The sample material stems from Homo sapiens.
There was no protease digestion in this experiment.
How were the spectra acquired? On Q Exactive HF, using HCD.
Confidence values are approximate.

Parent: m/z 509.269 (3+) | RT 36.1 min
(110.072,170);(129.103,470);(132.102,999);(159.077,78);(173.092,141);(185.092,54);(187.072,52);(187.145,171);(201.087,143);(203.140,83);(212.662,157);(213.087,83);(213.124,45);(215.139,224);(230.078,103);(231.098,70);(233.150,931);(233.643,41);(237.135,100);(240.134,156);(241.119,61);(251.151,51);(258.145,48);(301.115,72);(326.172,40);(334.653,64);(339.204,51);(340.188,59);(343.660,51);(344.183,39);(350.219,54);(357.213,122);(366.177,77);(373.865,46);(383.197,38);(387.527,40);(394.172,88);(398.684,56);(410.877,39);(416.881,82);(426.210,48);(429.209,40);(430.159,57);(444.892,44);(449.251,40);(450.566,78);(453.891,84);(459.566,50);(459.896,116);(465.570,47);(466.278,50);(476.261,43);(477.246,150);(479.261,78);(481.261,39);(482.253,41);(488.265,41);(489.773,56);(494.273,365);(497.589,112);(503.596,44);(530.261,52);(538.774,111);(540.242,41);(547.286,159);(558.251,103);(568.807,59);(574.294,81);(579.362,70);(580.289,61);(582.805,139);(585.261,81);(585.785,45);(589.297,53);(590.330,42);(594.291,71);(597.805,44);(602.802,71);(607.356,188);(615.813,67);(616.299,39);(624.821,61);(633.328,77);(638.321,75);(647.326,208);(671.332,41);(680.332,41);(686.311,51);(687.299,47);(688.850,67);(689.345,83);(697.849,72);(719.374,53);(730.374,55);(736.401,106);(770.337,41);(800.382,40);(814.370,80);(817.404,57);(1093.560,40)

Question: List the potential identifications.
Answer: KEVHIEKNDAETL (99%)

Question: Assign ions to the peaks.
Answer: 132.102 = y(1), 233.150 = y(2), 494.273 = b(4), 215.139 = y(2)-H2O, 647.326 = b(11)^2+, 607.356 = b(5), 110.072 = immonium H, 547.286 = b(9)^2+, 240.134 = b(2)-H2O, 477.246 = b(4)-NH3, 201.087 = internal-AE, 173.092 = internal-AE-CO, 582.805 = b(10)^2+, 357.213 = b(3), 538.774 = b(9)-NH3^2+, 736.401 = b(6), 230.078 = internal-ND, 237.135 = internal-VH, 213.087 = internal-ET-H2O, 574.294 = b(10)-NH3^2+, 159.077 = internal-DA-CO, 479.261 = internal-EVHI, 366.177 = internal-EVH, 638.321 = b(11)-H2O^2+, 301.115 = internal-NDA, 697.849 = b(12)^2+, 579.362 = a(5), 231.098 = internal-ET, 688.850 = b(12)-H2O^2+, 241.119 = b(2)-NH3, 340.188 = b(3)-NH3, 430.159 = internal-NDAE, 489.773 = b(8)^2+, 350.219 = internal-VHI, 719.374 = b(6)-NH3, 187.072 = internal-DA, 339.204 = b(3)-H2O, 251.151 = internal-HI, 466.278 = a(4), 258.145 = b(2), 503.596 = prec-NH3^3+, 476.261 = b(4)-H2O, 590.330 = b(5)-NH3, 1093.560 = b(9), 429.209 = internal-KNDA, 481.261 = b(8)-NH3^2+, 344.183 = y(3)-H2O

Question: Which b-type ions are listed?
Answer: b2, b3, b4, b5, b6, b8, b9, b10, b11 and b12.

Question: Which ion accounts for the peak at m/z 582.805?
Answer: At m/z 582.805: b(10)^2+, corresponding to the first 10 residues (KEVHIEKNDA), charge 2+.